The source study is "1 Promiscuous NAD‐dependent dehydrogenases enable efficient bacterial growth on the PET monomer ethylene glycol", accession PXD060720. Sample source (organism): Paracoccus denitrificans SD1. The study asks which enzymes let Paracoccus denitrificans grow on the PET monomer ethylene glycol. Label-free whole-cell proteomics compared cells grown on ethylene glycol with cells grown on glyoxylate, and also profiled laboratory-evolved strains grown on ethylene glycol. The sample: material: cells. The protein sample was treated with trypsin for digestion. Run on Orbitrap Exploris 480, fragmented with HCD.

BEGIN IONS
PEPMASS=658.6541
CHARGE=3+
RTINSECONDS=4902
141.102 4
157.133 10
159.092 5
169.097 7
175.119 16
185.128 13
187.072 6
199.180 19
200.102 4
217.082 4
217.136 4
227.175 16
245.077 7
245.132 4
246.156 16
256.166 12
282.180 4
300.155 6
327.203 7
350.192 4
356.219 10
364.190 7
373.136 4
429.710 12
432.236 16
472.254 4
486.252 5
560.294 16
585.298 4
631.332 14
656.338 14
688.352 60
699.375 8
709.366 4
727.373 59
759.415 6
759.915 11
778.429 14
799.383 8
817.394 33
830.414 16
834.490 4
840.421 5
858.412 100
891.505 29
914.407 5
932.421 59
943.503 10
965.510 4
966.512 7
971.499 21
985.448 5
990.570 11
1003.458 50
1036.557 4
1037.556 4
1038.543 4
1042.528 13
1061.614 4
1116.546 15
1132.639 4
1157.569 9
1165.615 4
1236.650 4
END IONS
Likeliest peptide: EREGLAAMLADEGAQWAR - very high, 99%
Mods: none; Precursor error: -1.0 ppm; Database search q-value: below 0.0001; Protein: DNA topoisomerase 4 subunit A (parC, A1B539); Protein positions: 460-477; Order not shown by the fragments: E1-L5
Fragment annotation: 157.133 (int(LA-CO)); 159.092 (imm(W)); 175.119 (y1); 185.128 (int(LA)); 187.072 (int(EG)); 200.102 (int(AQ)); 217.082 (int(DE-CO)); 217.136 (int(ML-CO)); 245.077 (int(DE)); 245.132 (int(ML)); 246.156 (y2); 256.166 (int(LAA)); 300.155 (int(EGL)); 364.190 (b7++); 373.136 (int(ADEG)); 429.710 (b8++); 432.236 (y3); 486.252 (b9++); 560.294 (y4); 585.298 (b5); 631.332 (y5); 656.338 (b6); 688.352 (y6); 699.375 (a7); 709.366 (b7-H2O); 727.373 (b7); 799.383 (y7-H2O); 817.394 (y7); 830.414 (a8); 858.412 (b8); 914.407 (y8-H2O); 932.421 (y8); 943.503 (a9); 971.499 (b9); 985.448 (y9-H2O); 1003.458 (y9); 1042.528 (b10); 1116.546 (y10); 1157.569 (b11)